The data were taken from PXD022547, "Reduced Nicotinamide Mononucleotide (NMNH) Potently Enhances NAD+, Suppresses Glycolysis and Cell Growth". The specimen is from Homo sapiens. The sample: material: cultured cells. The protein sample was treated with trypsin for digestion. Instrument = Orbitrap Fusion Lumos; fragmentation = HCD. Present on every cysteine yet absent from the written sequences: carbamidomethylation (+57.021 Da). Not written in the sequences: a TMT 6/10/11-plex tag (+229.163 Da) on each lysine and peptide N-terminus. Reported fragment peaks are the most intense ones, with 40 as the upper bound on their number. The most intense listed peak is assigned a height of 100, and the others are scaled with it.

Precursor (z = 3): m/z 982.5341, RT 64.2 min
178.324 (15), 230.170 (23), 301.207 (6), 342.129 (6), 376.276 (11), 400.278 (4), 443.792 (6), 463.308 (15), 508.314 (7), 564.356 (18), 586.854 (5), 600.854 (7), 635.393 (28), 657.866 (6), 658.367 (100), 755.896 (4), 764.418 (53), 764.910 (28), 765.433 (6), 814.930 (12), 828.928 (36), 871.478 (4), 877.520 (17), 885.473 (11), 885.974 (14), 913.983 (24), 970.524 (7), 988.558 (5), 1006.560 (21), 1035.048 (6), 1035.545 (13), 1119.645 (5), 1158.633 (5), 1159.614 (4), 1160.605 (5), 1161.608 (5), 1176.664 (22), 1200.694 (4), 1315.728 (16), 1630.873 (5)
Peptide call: AVKEEGQDPDEIGIELEATSK
Reliability: very strong, 99%
Modified residues: only the fixed ones
Formula: C119[13C]12H216N27[15N]3O45
Monoisotopic mass: 2944.5849 Da
Precursor mass error: -1.5 ppm
Explained intensity: 75%
Bond coverage: 15 of 20
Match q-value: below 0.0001
Protein: Scaffold attachment factor B2 (SAFB2, Q14151)
Taxon: Homo sapiens
Observed mass: 2944.580 Da
Order taken from the database: K3-E4, G6-Q7, P9-E11, L16-E17
Assigned peaks: 230.170: cleaved tag, 301.207: b1, 342.129: internal-PDE, 376.276: y1, 400.278: b2, 443.792: b4^2, 463.308: y2, 508.314: b5^2, 564.356: y3, 600.854: b7^2, 635.393: y4, 658.367: b8^2, 755.896: b10-NH3^2, 828.928: b11^2, 877.520: y6, 885.473: b12^2, 885.974: b12^2+i, 913.983: b13^2, 970.524: b14^2, 988.558: y7-H2O, 1006.560: y7, 1035.048: b15^2, 1035.545: b15^2+i, 1119.645: y8, 1176.664: y9, 1200.694: b7, 1315.728: b8, 1630.873: y13